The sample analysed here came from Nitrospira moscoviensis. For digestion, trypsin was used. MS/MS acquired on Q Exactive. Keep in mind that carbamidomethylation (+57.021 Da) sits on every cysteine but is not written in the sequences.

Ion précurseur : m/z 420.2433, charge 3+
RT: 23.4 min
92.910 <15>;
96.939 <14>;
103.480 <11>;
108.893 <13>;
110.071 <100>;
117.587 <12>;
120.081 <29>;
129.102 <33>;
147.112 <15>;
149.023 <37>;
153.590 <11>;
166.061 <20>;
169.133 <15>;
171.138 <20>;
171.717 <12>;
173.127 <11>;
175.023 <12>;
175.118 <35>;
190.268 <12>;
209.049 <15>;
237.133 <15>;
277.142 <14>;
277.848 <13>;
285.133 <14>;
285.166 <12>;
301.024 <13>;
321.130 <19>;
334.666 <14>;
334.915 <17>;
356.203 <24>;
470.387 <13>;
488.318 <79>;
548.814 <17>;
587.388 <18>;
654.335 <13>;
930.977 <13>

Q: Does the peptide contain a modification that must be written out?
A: None to report.

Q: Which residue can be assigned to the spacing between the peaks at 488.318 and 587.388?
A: With a residue mass of 99.068, valine (V) matches the gap of 99.070.

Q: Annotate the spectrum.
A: y1+ 175.118 | b5-H2O++ 277.142 | b2+ 285.166 | b3+ 356.203 | y4+ 488.318 | y5+ 587.388 | b6-H2O+ 654.335

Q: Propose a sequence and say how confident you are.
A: RQAQSTVSLLR 99%